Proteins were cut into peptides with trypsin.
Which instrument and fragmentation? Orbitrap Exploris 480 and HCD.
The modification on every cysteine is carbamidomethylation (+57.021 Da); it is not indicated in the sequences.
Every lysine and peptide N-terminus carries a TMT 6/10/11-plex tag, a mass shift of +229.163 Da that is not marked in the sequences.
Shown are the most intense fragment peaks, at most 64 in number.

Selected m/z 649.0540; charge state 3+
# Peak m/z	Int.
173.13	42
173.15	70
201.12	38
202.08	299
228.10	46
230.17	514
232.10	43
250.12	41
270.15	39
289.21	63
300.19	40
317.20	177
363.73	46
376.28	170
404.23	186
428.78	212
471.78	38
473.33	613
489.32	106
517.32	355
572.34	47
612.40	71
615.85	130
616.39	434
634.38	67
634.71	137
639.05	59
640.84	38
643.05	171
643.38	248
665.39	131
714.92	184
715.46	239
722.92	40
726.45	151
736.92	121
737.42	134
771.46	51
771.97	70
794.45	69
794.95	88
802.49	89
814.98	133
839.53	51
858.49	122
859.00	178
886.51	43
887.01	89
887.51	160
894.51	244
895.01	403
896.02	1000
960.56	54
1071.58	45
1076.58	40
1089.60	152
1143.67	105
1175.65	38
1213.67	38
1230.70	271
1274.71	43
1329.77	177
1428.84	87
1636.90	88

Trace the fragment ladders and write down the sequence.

From precursor m/z 649.0540 and charge 3+, the neutral mass comes to 1944.140 Da.

y ladder (C-terminus first), start = water + proton (19.018):
y1 376.28: +357.26 = K(+229.16)
y2 473.33: +97.05 = P
y ion 1143.67: +670.34 = a gap, left open
y ion 1230.70: +87.03 = S
y ion 1329.77: +99.07 = V
y ion 1428.84: +99.07 = V
From the last y ion up to MH+: 516.31 = possibly M + R, or T + W, after taking off the terminal +229.16 (order not shown)

The b ladder begins at 1.007 (a proton) and is read from the N-terminus:
b1 317.20: +316.19 = S with the terminal +229.16
b2 404.23: +87.03 = S
b3 517.32: +113.09 = L/I
b4 616.39: +99.07 = V
b5 715.46: +99.07 = V
b6 802.49: +87.03 = S
b8 960.56: +158.07 = possibly A + S, or G + T (order not shown)
b9 1089.60: +129.04 = E

Joining the ladders at b 1089.60 and y 473.33: 383.22 = a gap, left open

Partial sequence: SSLVVS(158.07 Da)E(383.22 Da)PK. I and L are not distinguished.

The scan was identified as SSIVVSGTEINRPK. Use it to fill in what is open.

GT weighs 158.069, for the gap of 158.07.
INR weighs 383.228, for the gap of 383.22.
Calculated mass 1944.141 Da; observed 1944.140 Da.

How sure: 0.99
Interpreted peaks:
* 173.13 = internal SI-CO
* 201.12 = internal SI
* 230.17 = tag ion
* 289.21 = a1
* 300.19 = internal SIV
* 317.20 = b1
* 363.73 = y4-NH3 2+
* 376.28 = y1
* 404.23 = b2
* 428.78 = y5 2+
* 473.33 = y2
* 489.32 = a3
* 517.32 = b3
* 572.34 = y8 2+
* 612.40 = y3-NH3
* 615.85 = y9 2+
* 616.39 = b4
* 643.05 = p-H2O 3+
* 643.38 = p-NH3 3+
* 665.39 = y10 2+
* 714.92 = y11 2+
* 715.46 = b5
* 726.45 = y4-NH3
* 736.92 = b12 2+
* 737.42 = b12 2+ isotope
* 771.46 = y12 2+
* 771.97 = y12 2+ isotope
* 802.49 = b6
* 814.98 = y13 2+
* 839.53 = y5-NH3
* 960.56 = b8
* 1071.58 = b9-H2O
* 1089.60 = b9
* 1143.67 = y8
* 1213.67 = y9-NH3
* 1230.70 = y9
* 1329.77 = y10
* 1428.84 = y11